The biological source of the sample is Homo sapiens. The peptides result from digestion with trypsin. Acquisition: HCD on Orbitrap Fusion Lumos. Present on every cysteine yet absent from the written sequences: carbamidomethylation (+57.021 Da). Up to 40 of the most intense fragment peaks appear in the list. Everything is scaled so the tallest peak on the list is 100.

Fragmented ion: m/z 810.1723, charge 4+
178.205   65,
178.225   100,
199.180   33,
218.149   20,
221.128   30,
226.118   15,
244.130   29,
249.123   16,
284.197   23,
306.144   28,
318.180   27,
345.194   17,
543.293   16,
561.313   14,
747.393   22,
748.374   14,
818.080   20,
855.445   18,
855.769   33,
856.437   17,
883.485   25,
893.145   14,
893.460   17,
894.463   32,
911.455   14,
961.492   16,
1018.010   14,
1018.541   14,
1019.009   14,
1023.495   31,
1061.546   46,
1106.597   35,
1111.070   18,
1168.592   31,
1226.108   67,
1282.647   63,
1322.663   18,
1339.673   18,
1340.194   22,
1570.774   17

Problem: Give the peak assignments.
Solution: [(218.15, "y2+ +AK"), (747.39, "y7+"), (894.46, "y8+ +F"), (1023.50, "y9+ +E"), (1322.66, "y11+ +GK(gg)"), (1570.77, "y13+ +TF"), (961.49, "y16++ +THL"), (1018.01, "y17++ +L"), (1061.55, "y18++ +S"), (1111.07, "y19++ +V"), (1168.59, "y20++ +D"), (1226.11, "y21++ +D"), (1282.65, "y22++ +L"), (855.45, "y22+++"), (893.15, "y23+++ +I"), (244.13, "b3+ +AAT"), (561.31, "b6+ +FGL"), (226.12, "b3-H2O+"), (543.29, "b6-H2O+"), (221.13, "internal TF-CO"), (249.12, "internal TF"), (284.20, "internal GLI"), (306.14, "internal TFG"), (318.18, "internal FGL")]

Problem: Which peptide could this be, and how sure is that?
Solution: AATFGLILDDVSLTHLTFGK(gg)EFTEAVEAK
Assignment confidence: secure, 99%

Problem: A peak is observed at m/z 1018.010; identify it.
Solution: It is y17++ at m/z 1018.010: the last 17 residues (LTHLTFGKEFTEAVEAK), charge 2+.

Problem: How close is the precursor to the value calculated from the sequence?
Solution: With a calculated m/z of 810.1724, the error comes to -0.1 ppm.